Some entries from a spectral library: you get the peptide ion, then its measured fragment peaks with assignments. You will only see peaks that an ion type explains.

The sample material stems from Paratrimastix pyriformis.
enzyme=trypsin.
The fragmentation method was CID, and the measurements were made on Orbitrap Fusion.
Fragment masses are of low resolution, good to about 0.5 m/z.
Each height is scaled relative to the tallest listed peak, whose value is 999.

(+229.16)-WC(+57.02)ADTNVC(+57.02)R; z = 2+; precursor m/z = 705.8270
318.16(51) [y2-NH3];
335.19(30) [y2];
388.32(44) [a1];
416.27(121) [b1];
434.21(20) [y3];
531.24(37) [y4-NH3];
576.32(114) [b2];
577.32(40) [b2 isotope];
647.29(70) [b3];
649.28(999) [y5];
650.34(55) [y5 isotope];
696.97(639) [parent-H2O++];
762.40(964) [b4];
764.28(66) [y6];
835.33(71) [y7];
863.42(49) [b5];
977.53(168) [b6];
995.43(229) [y8];
1076.56(163) [b7]
Assignment confidence: secure, 99%